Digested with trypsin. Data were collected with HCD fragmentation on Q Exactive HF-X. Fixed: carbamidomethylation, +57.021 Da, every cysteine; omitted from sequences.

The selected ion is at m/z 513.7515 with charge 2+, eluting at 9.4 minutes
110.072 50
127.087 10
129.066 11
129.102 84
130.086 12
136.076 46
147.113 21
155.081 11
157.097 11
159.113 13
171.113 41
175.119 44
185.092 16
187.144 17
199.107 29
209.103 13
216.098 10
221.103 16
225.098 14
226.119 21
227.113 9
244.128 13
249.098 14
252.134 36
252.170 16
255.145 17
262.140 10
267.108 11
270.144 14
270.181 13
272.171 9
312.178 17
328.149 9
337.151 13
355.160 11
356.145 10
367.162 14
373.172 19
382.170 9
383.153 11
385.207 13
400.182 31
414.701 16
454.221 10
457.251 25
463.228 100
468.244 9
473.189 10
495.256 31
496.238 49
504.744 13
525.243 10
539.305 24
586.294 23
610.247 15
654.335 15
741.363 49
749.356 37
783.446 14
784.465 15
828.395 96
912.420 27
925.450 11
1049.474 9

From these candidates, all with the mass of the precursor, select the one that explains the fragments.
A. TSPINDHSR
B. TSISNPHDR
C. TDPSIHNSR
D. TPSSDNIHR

The answer is D. b and y ions with a match: 4 for A, 3 for B, 3 for C and 11 for D.

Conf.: very strong, 99%
Assignments:
immonium H 110.072
a2 171.113
y1 175.119
b2 199.107
y2 312.178
b4-H2O 355.160
b4 373.172
y7^2 414.701
y8-H2O^2 454.221
y8^2 463.228
p-H2O^2 504.744
y4 539.305
y5 654.335
y6 741.363
y7 828.395
y8 925.450
Probably mixed in: EHSHHYYEGQPR/3 at m/z 513.90, with b2 267.108, y2 272.171, y4 457.251, y5 586.294, y6 749.356, y7 912.420, y8 1049.474